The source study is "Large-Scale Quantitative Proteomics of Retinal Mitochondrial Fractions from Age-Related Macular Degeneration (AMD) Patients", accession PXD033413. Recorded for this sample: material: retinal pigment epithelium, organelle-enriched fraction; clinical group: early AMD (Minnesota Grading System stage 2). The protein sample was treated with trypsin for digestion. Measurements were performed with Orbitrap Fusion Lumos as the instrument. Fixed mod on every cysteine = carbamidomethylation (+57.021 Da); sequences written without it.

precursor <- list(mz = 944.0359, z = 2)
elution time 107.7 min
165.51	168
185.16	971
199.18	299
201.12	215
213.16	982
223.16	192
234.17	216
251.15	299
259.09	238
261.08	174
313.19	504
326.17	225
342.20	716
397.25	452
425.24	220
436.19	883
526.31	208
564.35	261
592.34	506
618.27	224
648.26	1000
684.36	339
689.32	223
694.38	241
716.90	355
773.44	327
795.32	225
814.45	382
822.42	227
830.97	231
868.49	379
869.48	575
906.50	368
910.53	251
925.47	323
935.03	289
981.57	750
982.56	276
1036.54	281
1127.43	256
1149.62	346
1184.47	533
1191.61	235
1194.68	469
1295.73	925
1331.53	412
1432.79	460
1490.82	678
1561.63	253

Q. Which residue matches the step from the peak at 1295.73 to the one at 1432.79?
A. The peaks are 137.06 apart, matching histidine (H) with residue mass 137.06.

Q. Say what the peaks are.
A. y3+ +HIK = 397.25, y8+ = 910.53, y9+ +A = 981.57, y11+ +NV = 1194.68, y12+ +T = 1295.73, y13+ +H = 1432.79, y13++ = 716.90, y14++ +L = 773.44, b3+ +LID = 342.20, b5+ +LH = 592.34, b8+ +TNV = 906.50, b11+ +ATA = 1149.62, b14+ +VLE = 1490.82, b15++ +H = 814.45, a2+ = 199.18, a5+ = 564.35, precursor-H2O++ = 935.03

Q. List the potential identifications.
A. LIDLHTNVATAVLEHIK [very strong]

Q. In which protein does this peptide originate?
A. Sec1 family domain-containing protein 1 (SCFD1, Q8WVM8), residues 398 to 414.

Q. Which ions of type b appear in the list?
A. b3, b5, b8, b11, b14 and b15.

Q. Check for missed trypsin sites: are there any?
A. Zero.